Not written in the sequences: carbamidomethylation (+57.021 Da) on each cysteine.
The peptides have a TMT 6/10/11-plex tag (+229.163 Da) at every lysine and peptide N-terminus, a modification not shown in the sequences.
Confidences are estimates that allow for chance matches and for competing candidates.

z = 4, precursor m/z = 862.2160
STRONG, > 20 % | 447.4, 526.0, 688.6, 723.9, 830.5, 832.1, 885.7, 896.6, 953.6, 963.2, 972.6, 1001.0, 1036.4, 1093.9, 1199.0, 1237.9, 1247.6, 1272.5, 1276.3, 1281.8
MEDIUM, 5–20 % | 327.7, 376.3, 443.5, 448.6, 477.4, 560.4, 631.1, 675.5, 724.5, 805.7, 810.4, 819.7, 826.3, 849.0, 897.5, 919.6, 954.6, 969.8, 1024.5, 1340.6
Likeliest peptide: ATHDLEGPPLDAYSIQGQHTISPLDLAK (99%)
PTMs: only the fixed ones
Theoretical neutral mass: 3444.8295 Da
Error: +1.6 ppm
Share of listed intensity explained: 79%
Bonds covered: 16 of 27
Species: Homo sapiens
Order not shown by the fragments: A1-D4, P9-L10, A12-Y13, I15-Q16, G17-I21, P23-L24
Fragment matches: y21+++ = 832.1 | y16++ or b26+++ = 1001.0 | b7 = 953.6 | y20++ = 1199.0 | b25+++ = 963.2 | b6 = 896.6 | y21++ = 1247.6 | y18++ = 1093.9 | b11++ = 688.6 | y17++ = 1036.4 | y2 = 447.4 | b8++ = 526.0 | y7 = 972.6 | y6 = 885.7 | b21++ = 1237.9 | y3 = 560.4 | b13++ = 805.7 | b14++ = 849.0 | b27+++ = 1024.5 | b4++ = 327.7 | y4 = 675.5 | b7++ = 477.4 | b7 isotope = 954.6 | b10++ = 631.1 | b16++ = 969.8 | y23++ = 1340.6 | b6 isotope = 897.5 | y1 = 376.3 | y6++ = 443.5

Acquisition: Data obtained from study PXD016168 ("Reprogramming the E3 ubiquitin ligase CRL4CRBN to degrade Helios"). Taxon: Homo sapiens. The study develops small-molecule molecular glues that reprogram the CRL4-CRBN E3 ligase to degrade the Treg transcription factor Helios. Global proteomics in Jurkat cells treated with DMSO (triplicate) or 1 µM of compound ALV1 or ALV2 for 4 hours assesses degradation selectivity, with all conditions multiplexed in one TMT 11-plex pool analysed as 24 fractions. Sample conditions: run type: fraction series; strain: Jurkat; material: cells; health: T-cell acute lymphoblastic leukemia cell line; time: 4 hours; tmt channels: vehicle (DMSO) x3, ALV1 1 µM, ALV2 1 µM; fraction: 10. The peptides result from digestion with trypsin. Run on Orbitrap Fusion Lumos, fragmented with CID. The fragment scans are low resolution (about ±0.5 m/z).